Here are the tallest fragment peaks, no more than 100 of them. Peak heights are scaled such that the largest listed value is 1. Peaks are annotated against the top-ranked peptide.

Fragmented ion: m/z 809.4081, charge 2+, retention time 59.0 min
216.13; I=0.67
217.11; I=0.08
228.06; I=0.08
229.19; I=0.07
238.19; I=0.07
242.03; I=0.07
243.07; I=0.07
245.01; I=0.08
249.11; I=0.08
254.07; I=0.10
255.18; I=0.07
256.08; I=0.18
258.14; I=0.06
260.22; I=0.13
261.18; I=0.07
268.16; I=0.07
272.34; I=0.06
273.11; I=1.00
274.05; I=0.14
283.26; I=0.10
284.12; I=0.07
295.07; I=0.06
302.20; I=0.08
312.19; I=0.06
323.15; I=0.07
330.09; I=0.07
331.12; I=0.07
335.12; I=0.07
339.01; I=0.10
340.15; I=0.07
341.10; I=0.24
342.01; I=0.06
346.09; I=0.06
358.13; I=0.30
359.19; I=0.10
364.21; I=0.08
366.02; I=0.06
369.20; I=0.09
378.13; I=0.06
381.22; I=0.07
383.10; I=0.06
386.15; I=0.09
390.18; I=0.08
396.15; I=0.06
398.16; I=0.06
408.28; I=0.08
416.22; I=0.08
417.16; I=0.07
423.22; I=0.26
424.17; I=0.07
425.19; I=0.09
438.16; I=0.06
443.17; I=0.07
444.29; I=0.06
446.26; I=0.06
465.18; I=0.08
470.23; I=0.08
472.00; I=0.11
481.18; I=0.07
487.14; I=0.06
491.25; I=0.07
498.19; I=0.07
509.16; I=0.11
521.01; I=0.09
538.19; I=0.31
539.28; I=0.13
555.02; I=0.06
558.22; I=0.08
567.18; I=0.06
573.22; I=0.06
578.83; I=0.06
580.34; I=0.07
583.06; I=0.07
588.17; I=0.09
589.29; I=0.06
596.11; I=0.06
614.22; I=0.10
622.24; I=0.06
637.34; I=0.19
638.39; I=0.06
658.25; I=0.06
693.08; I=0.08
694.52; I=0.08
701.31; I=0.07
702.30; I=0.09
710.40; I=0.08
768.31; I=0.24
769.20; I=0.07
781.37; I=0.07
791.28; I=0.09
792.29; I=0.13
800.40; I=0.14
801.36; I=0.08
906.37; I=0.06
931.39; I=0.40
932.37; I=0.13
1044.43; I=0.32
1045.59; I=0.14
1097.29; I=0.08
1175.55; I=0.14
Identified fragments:
mz,ion
260.22,y2 +LK
423.22,y3 +Y
538.19,y4 +D
637.34,y5 +V
768.31,y6 +M
931.39,y7 +Y
1044.43,y8 +L
1175.55,y9 +M
588.17,y9 2+
702.30,y12 2+ +GIG
216.13,b2 +SQ
273.11,b3 +G
386.15,b4 +I
443.17,b5 +G
256.08,b3-NH3
369.20,b4-NH3
425.19,b5-H2O
245.01,a3
358.13,a4
800.40,precursor-H2O 2+
424.17,y3 isotope
539.28,y4 isotope
638.39,y5 isotope
769.20,y6 isotope
932.37,y7 isotope
1045.59,y8 isotope
Best hit: SQGIGMLYMVDYLK, 0.99
Modified residues: none | Elemental formula: C73H116N16O21S2 | Calculated mass: 1616.7942 Da | Error: +4.6 ppm | Intensity explained: 49% | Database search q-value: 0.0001 | From protein: Uncharacterized protein YqbC (yqbC, P45919) | Precursor neutral mass: 1616.802 Da | Order not shown by the fragments: S1-Q2, L13-K14

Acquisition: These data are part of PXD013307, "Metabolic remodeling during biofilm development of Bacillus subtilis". Sample source (organism): Bacillus subtilis subsp. subtilis NCIB 3610 = ATCC 6051 = DSM 10. Digestion: trypsin. Spectra were acquired by HCD fragmentation. Fragments were measured at unit resolution, so match them within 0.5 m/z.